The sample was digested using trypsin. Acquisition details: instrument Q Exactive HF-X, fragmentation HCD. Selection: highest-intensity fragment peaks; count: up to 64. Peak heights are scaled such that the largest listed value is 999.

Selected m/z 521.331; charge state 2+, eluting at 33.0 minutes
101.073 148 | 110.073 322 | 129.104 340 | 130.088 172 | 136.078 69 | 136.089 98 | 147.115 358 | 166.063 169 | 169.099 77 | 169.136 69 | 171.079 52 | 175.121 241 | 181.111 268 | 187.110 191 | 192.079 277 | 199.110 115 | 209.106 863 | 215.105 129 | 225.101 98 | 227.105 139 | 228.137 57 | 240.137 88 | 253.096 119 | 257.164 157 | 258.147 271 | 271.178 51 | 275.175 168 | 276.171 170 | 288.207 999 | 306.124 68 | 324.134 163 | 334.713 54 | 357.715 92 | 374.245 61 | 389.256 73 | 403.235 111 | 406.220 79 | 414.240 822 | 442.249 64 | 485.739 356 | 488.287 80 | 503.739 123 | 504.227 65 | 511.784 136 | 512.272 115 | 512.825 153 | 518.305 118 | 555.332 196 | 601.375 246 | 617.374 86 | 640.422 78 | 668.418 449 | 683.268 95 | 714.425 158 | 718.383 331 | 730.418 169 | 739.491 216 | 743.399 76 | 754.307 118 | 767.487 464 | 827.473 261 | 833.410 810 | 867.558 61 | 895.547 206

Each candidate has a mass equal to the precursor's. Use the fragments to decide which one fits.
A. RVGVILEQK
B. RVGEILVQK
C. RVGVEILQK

Answer: B, RVGEILVQK. The counts of b and y ions that match are 4 for A, 9 for B and 4 for C.

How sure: 99%
Annotated peaks: 767.487 = b7, 668.418 = b6, 147.115 = y1, 129.104 = y1-H2O, 258.147 = y2-NH3, 739.491 = a7, 895.547 = b8, 555.332 = b5, 130.088 = y1-NH3, 275.175 = y2, 257.164 = y2-H2O, 101.073 = imm(Q), 640.422 = a6, 442.249 = b4, 867.558 = a8, 374.245 = y3, 334.713 = b6²⁺